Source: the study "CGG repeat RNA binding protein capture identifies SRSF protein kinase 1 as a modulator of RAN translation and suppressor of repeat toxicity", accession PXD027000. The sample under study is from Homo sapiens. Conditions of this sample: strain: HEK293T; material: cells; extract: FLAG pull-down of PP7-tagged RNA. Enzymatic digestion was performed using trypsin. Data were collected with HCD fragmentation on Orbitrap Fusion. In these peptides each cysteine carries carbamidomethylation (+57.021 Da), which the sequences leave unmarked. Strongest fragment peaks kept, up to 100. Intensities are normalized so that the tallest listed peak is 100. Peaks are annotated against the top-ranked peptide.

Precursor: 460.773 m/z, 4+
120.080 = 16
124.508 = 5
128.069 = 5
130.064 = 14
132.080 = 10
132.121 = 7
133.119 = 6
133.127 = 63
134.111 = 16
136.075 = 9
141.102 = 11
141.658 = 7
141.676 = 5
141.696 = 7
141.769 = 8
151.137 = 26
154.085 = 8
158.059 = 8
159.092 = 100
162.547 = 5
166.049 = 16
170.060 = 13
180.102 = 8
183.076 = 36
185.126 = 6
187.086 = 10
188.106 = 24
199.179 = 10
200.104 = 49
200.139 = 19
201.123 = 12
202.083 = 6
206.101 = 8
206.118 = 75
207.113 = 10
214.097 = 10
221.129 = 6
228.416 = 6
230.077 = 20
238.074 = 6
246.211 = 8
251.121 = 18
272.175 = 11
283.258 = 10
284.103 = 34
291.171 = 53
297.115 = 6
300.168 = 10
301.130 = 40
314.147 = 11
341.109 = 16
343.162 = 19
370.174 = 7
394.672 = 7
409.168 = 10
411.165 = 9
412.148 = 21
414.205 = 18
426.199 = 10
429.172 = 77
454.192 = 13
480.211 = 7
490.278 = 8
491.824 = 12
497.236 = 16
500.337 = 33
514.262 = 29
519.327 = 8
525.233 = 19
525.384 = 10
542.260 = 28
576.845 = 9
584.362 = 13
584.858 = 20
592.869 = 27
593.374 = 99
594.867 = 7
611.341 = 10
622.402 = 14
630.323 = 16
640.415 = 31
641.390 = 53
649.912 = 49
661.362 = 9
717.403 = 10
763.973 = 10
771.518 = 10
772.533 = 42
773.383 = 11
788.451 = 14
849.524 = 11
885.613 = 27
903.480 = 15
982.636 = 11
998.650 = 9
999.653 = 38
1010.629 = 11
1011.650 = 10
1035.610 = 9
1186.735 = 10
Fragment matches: {"y_1 +K(+4.03)": 151.137, "y_2 +K(+4.03)": 283.258, "y_4 +EL": 525.384, "y_5 +D": 640.415, "y_6 +K(+4.03)": 772.533, "y_7 +I": 885.613, "y_8 +N": 999.653, "y_8++": 500.337, "y_9++ +W": 593.374, "y_10++ +I": 649.912, "y_12++ +DL": 763.973, "b_2 +AQ": 200.104, "b_3 +N": 314.147, "b_4 +D": 429.172, "b_5 +L": 542.260, "y_1-H2O": 133.127, "y_1-NH3": 134.111, "y_5-H2O": 622.402, "y_8-NH3": 982.636, "y_8-NH3++": 491.824, "y_9-H2O++": 584.362, "y_9-NH3++": 584.858, "y_10-NH3++": 641.390, "b_2-NH3": 183.076, "b_3-NH3": 297.115, "b_4-H2O": 411.165, "b_4-NH3": 412.148, "b_5-NH3": 525.233, "a_5": 514.262, "int(ND-CO)": 202.083, "int(ND)": 230.077, "int(IK(+4.03))": 246.211, "int(IW-CO)": 272.175, "int(IW)": 300.168, "int(WN)": 301.130, "int(NDL)": 343.162, "immonium W": 159.092}
Suggested sequence: AQNDLIWNIK(+4.03)DELK(+4.03)K(+4.03)
Posterior probability: 0.99
Calculated monoisotopic mass: 1839.0644 Da
Matched intensity: 58%
Bonds covered: 12 of 14
Order taken from the database: A1-Q2, E12-L13